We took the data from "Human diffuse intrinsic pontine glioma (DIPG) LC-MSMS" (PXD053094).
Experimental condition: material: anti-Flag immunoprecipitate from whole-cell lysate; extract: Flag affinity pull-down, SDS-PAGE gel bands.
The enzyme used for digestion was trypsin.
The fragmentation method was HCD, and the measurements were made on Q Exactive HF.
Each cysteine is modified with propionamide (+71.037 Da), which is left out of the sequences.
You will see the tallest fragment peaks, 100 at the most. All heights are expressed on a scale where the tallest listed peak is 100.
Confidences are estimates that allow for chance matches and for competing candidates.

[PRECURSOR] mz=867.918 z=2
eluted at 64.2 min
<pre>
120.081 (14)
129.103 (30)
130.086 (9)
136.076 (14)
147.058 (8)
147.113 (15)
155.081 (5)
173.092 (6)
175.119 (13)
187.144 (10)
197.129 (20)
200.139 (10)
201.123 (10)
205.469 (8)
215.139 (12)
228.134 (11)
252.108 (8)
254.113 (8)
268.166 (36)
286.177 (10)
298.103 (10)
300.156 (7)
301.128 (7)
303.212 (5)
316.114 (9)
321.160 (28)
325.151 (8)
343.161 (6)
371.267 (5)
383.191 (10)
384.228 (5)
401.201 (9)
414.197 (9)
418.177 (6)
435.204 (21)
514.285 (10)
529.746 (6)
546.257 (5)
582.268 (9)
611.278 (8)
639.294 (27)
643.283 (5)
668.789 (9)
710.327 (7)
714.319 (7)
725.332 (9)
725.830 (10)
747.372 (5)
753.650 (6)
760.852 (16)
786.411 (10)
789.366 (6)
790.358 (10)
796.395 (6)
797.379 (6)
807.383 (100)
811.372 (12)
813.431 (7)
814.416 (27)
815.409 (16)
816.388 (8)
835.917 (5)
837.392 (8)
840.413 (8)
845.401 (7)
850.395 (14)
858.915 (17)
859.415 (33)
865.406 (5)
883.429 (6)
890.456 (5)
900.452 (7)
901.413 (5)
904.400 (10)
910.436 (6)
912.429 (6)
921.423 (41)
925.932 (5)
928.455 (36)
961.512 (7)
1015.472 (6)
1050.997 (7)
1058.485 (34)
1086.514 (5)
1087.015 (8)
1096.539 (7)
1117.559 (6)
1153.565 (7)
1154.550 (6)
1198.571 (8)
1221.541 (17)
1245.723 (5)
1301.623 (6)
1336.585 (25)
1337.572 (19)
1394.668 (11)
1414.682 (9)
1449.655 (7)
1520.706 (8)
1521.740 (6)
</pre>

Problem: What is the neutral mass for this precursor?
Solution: The calculation (m/z − 1.00728) × 2 returns 1733.821 Da.

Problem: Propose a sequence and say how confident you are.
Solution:
#1 LTALDYHNPAGFNCK [99%]

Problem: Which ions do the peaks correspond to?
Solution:
mz,ion
807.383,y7
921.423,y8
268.166,b3-H2O
928.455,b8
1058.485,y9
859.415,precursor-NH3 2+
129.103,y1-H2O
321.160,y2
814.416,b7
639.294,y5
1336.585,y11
435.204,y3
197.129,b2-H2O
1221.541,y10
858.915,precursor-H2O 2+
760.852,y13 2+
147.113,y1
120.081,imm. F
136.076,imm. Y
215.139,b2
811.372,y14 2+
786.411,a7
904.400,y8-NH3
725.830,y12 2+ 13C
790.358,y7-NH3
514.285,b5
187.144,a2
286.177,b3
582.268,y4
725.332,y12 2+
401.201,internal-TALD
130.086,y1-NH3
668.789,y11 2+
1414.682,b13
1520.706,y13
252.108,internal-HN
611.278,y10 2+
300.156,internal-ALD
1449.655,y12
1096.539,b10
710.327,y6
301.128,internal-YH
1153.565,b11
910.436,b8-H2O
529.746,y9 2+
173.092,internal-TA
418.177,y3-NH3
796.395,b7-H2O
155.081,internal-TA-H2O

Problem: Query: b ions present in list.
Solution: b2, b3, b5, b7, b8, b10, b11 and b13.

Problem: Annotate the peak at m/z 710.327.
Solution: Ion y6 is the peak at m/z 710.327: the last 6 residues (AGFNCK), charge 1+.

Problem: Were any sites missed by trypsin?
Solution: No site was missed.